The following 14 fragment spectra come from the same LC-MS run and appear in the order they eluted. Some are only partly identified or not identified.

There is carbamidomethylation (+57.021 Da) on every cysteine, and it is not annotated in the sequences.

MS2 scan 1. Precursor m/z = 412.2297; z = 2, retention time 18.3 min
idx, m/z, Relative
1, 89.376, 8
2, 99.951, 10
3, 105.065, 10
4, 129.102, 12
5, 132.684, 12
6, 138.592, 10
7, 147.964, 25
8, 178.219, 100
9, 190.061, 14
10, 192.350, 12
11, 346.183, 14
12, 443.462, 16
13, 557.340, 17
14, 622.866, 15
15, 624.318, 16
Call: KAMAM(ox)KK, 40% or KAM(ox)AMKK, 20%
These differ only in where the modification sits.
Precursor neutral mass: 822.445 Da
Peak assignments for the leading candidate: y5 at 624.318 | y1-H2O at 129.102

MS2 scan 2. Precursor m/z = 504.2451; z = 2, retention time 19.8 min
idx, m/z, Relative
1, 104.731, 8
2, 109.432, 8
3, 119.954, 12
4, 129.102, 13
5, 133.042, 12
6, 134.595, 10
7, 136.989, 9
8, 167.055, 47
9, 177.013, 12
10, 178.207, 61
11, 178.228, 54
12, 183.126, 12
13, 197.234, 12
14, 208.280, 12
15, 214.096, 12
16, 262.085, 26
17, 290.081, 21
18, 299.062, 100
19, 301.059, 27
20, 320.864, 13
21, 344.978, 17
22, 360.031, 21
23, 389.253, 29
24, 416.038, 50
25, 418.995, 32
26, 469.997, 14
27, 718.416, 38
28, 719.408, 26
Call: not identified
Precursor neutral mass: 1006.476 Da

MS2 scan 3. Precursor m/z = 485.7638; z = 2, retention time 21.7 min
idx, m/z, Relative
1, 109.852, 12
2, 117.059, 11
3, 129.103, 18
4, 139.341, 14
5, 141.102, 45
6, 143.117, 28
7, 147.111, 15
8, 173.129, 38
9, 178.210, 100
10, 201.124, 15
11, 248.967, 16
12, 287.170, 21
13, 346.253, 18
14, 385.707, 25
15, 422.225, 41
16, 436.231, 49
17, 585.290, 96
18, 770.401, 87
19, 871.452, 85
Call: not identified
Precursor neutral mass: 969.513 Da

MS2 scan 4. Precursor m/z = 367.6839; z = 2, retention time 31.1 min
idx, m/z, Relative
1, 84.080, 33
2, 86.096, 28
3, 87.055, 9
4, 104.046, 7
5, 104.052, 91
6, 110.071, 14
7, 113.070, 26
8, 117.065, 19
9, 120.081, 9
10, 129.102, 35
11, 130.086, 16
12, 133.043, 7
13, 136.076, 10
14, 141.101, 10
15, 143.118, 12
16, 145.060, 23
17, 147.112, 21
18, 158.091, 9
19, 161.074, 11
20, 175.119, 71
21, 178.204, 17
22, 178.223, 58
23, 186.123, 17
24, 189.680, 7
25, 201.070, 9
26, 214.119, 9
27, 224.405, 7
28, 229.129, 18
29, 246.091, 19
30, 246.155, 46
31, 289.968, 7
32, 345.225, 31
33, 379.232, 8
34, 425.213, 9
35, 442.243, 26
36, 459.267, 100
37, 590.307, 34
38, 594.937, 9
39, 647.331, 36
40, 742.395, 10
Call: SGMNVAR, 98%
Protein: Pyruvate kinase PKM (PKM, P14618)
Position in protein: 67-73
Precursor neutral mass: 733.353 Da
Peak assignments: y1 at 175.119 | y2 at 246.155 | y3 at 345.225 | y4 at 459.267 | y5 at 590.307 | y6 at 647.331 | b2 at 145.060 | y1-NH3 at 158.091 | y2-NH3 at 229.129 | y4-NH3 at 442.243 | a2 at 117.065 | internal-NV-CO at 186.123 | internal-NV at 214.119 | internal-MN at 246.091 | N immonium at 87.055 | M immonium at 104.052

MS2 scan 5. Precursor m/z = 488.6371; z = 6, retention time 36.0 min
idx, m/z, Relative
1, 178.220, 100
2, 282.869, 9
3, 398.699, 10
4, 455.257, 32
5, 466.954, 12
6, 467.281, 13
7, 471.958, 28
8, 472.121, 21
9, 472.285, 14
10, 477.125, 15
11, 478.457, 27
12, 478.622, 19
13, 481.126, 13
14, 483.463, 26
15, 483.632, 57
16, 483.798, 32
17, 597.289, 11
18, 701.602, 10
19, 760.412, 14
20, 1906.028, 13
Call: not identified
Precursor neutral mass: 2925.779 Da

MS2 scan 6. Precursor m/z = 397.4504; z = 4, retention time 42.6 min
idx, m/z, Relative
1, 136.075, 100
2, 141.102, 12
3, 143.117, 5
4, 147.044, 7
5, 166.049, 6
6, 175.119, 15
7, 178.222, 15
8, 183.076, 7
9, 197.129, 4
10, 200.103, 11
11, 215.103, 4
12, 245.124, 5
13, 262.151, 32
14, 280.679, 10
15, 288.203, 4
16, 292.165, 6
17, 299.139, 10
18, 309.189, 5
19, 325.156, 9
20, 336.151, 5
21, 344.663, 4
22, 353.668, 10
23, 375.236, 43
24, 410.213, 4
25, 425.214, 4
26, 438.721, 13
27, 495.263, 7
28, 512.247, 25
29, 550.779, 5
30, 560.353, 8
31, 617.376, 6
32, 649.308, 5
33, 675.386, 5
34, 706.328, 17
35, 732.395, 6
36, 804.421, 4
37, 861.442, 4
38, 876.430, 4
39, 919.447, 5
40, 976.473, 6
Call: EKMEHLIGACRDK, 70%
Precursor neutral mass: 1585.772 Da
Peak assignments: y5 at 649.308 | y5²⁺ at 325.156 | y6 at 706.328 | y6²⁺ at 353.668 | y7²⁺ at 410.213 | y6-H2O²⁺ at 344.663

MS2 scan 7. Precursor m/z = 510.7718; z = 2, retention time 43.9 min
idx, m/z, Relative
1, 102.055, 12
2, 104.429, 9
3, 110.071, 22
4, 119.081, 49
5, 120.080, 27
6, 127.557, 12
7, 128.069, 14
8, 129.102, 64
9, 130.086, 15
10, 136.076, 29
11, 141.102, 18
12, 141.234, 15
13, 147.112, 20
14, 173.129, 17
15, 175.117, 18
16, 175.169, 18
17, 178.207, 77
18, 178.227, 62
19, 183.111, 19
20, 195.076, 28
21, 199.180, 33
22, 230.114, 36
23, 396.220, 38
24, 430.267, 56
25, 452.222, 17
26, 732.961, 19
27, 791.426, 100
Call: TQPTYPSVK, 65%
Precursor neutral mass: 1019.529 Da
Peak assignments: y1 at 147.112 | y4 at 430.267 | y7 at 791.426 | y7²⁺ at 396.220 | b2 at 230.114 | y1-H2O at 129.102 | y1-NH3 at 130.086 | Y immonium at 136.076

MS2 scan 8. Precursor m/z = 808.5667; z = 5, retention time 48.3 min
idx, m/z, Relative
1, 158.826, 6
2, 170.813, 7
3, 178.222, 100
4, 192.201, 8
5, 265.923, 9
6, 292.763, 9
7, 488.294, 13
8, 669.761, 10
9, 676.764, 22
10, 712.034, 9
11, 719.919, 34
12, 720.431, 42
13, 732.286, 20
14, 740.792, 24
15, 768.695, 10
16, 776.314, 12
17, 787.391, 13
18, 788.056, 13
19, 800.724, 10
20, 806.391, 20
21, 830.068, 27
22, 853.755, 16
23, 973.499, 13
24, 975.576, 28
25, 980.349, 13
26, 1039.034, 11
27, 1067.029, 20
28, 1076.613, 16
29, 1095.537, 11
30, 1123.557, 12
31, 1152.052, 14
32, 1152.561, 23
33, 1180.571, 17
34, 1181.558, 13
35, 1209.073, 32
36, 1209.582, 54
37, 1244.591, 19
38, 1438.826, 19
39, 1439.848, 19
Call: unidentified
Precursor neutral mass: 4037.797 Da

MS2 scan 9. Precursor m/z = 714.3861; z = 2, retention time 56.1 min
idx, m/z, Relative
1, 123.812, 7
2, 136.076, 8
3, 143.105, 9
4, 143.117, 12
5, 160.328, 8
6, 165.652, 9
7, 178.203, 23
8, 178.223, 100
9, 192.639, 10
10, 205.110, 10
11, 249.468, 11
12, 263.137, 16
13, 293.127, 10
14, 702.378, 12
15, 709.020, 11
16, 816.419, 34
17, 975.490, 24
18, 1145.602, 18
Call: VYIVHGVQEDLR, 60%
Precursor neutral mass: 1426.758 Da
Peak assignments: y7 at 816.419 | b2 at 263.137 | Y immonium at 136.076

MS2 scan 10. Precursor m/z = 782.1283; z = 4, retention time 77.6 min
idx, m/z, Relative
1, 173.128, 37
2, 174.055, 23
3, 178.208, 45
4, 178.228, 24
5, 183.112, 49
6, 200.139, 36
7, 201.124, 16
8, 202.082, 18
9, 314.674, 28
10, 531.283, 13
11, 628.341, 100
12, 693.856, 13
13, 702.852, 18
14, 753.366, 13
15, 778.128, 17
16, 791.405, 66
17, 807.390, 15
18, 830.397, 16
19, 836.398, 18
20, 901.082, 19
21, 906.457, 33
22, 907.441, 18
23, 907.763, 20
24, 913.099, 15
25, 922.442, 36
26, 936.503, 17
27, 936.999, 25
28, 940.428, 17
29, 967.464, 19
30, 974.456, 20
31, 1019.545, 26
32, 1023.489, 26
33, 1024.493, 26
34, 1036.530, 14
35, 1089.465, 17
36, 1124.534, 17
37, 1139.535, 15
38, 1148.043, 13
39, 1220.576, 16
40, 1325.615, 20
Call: unassigned
Precursor neutral mass: 3124.484 Da

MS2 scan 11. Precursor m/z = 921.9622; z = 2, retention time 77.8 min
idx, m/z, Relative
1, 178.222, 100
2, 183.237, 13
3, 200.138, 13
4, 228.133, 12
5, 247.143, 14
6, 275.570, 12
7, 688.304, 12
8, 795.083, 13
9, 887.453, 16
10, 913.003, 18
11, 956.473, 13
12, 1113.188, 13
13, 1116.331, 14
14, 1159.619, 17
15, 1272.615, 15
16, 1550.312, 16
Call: NLETLQQELGIEGENR, 60%
Precursor neutral mass: 1841.910 Da
Peak assignments: y8 at 887.453 | y11 at 1272.615 | b2 at 228.133 | b8 at 956.473 | a2 at 200.138

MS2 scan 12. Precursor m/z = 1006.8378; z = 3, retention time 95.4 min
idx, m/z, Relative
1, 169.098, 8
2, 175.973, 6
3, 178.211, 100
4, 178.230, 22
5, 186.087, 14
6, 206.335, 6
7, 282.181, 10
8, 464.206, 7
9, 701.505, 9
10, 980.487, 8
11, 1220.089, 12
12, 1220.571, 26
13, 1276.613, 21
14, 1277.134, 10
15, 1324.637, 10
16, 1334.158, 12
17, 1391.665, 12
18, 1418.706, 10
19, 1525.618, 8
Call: GQPAIIDGELYNEVKVEESSWLIEDGK, 60%
Precursor neutral mass: 3017.492 Da
Peak assignments: y12 at 1391.665 | y21²⁺ at 1220.089 | y22²⁺ at 1276.613 | b2 at 186.087 | y23-NH3²⁺ at 1324.637 | b23-H2O²⁺ at 1277.134 | internal-PAI at 282.181

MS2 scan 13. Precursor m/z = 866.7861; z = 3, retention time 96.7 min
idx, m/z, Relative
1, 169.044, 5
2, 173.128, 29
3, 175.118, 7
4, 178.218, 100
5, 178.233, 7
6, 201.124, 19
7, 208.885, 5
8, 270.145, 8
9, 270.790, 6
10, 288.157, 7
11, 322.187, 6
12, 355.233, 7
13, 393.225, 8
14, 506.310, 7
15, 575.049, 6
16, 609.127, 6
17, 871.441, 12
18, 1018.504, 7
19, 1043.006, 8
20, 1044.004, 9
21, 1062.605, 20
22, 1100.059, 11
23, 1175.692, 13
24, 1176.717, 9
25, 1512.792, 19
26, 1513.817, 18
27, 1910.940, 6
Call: unidentified
Precursor neutral mass: 2597.336 Da

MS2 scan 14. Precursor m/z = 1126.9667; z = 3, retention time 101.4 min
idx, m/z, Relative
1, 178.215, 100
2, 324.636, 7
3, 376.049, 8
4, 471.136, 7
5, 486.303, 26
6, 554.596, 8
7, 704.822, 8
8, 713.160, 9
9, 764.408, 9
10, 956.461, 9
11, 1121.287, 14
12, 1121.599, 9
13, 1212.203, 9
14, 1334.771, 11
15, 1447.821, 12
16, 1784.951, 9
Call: unassigned
Precursor neutral mass: 3377.878 Da

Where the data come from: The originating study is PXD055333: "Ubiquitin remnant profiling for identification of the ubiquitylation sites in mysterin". Species of origin: Homo sapiens. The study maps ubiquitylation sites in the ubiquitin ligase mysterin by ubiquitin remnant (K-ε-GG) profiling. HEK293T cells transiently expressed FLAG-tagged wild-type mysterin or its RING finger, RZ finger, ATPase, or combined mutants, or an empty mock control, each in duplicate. Sample conditions: strain: HEK293T; material: cells; genotype: mysterin RING finger and ATPase mutant (H4014N/K2426A/K2775A) overexpression; extract: K-ε-GG ubiquitin remnant peptide enrichment. The digest was prepared with trypsin. Instrument: Orbitrap Fusion Lumos (fragmentation by HCD).